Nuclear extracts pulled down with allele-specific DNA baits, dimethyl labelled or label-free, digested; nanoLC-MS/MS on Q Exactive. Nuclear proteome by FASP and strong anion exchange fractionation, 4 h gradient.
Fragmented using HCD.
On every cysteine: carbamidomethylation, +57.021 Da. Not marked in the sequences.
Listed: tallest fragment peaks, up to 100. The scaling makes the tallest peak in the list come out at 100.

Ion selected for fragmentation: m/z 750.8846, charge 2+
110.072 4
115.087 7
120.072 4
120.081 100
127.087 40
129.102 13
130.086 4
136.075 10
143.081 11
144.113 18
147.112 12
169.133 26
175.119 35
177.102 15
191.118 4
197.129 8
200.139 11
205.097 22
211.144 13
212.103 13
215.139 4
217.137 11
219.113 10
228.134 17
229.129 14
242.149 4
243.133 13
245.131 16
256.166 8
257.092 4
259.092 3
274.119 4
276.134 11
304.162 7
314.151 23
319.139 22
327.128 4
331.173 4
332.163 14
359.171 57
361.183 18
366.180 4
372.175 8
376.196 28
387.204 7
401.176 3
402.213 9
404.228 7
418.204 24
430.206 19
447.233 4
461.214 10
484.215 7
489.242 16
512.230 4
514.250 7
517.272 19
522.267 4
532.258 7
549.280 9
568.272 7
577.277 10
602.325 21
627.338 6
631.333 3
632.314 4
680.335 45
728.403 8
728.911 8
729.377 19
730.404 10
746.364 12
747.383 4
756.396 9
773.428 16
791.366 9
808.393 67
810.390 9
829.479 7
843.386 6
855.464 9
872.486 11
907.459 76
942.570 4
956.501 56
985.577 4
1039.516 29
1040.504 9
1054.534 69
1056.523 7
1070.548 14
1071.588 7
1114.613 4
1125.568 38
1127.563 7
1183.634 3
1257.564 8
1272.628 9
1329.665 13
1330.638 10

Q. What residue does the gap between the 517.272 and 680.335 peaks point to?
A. Measured gap 163.063 versus residue mass 163.063: a match to tyrosine (Y).

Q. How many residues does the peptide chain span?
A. It has 12 residues.

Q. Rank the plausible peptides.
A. [Carbamyl]-KGFAFVQYVNER [confident]

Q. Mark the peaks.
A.
ion	m/z
y1	175.119
y2	304.162
y3	418.204
y4	517.272
y5	680.335
y6	808.393
y7	907.459
y8	1054.534
y9	1125.568
y10	1272.628
y11	1329.665
b2	229.129
b3	376.196
b4	447.233
y3-17	401.176
y6-17	791.366
b2-17	212.103
b3-17	359.171
b4-17	430.206
b5-17	577.277
b7-18^2+	402.213
a1	144.113
int GF-28	177.102
int FA-28	191.118
int VQ-28	200.139
int GF	205.097
int FA	219.113
int VQ	228.134
int GFA	276.134
int FAF	366.180
imm(F)	120.081
imm(Y)	136.075

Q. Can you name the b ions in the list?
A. b2, b3 and b4.

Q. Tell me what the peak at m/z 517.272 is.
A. m/z 517.272 corresponds to y4, i.e. the last 4 residues (VNER), charge 1+.

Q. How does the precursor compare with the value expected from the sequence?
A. The calculated m/z is 750.8833, so the error is +1.7 ppm.

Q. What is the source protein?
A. Heterogeneous nuclear ribonucleoproteins C1/C2 (HNRNPC, P07910), residues 50 to 61.